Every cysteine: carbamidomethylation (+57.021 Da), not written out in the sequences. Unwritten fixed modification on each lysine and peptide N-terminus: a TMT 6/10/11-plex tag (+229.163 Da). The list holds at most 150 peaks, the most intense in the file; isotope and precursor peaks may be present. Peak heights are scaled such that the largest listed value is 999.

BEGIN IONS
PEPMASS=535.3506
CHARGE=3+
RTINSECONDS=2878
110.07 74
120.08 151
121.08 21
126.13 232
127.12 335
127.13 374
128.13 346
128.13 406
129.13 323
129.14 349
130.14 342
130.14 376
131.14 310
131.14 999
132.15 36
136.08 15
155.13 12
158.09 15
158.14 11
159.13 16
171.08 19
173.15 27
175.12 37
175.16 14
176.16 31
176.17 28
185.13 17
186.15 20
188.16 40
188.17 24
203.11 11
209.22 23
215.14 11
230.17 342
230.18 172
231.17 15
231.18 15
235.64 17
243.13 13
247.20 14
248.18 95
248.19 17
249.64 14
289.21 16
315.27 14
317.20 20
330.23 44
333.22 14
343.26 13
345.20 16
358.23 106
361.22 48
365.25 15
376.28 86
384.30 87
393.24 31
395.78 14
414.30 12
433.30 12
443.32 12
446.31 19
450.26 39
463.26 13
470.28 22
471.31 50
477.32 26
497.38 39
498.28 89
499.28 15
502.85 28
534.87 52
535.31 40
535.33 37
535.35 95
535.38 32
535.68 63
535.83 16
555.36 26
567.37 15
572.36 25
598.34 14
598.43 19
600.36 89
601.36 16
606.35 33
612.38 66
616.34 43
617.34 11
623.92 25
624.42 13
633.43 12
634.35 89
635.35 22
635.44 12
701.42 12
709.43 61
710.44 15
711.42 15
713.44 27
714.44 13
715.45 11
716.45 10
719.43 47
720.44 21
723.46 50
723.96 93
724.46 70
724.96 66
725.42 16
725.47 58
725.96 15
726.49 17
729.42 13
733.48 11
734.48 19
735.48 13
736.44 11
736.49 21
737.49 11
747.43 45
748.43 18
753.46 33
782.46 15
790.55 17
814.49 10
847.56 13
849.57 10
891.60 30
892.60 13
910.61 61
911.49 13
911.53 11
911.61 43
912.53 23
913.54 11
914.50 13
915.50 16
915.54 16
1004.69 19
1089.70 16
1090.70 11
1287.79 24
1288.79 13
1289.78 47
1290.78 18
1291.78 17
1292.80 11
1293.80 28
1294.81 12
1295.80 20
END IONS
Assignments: tag reporter (126.13), tag reporter (127.12), tag reporter (127.13), tag reporter (128.13), tag reporter (128.13), tag reporter (129.13), tag reporter (129.14), tag reporter (130.14), tag reporter (130.14), tag reporter (131.14), tag reporter (131.14), tag reporter isotope (132.15), cleaved tag (230.17), cleaved tag isotope (231.17), a1 (330.23), b1 (358.23), y1 (376.28), y3++ (395.78), a2 (443.32), y4++ (446.31), b2 (471.31), y5++ (502.85), p+++ (535.35), p+++ isotope (535.68), y6++ (567.37), a3 (572.36), b3 (600.36), b3 isotope (601.36), y7++ (623.92), y7++ isotope (624.42), b4 (713.44), b4 isotope (714.44), b4 2nd isotope (715.45), y3 (790.55), b5 (814.49), y4 (891.60), y4 isotope (892.60), y5 (1004.69)
Proposed sequence: QLEITGKK
Reliability: high
Other candidates: nothing close
PTMs: only the fixed ones
Formula: C64[13C]12H133N14[15N]3O19
Intensity explained: 63%
Bonds covered: 6 of 7
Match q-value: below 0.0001
Species: Homo sapiens

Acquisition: Sample from Homo sapiens. Recorded for this sample: run type: fraction series; material: cells; fraction: 6. Protease for the digest: trypsin. Measured on Q Exactive HF (HCD).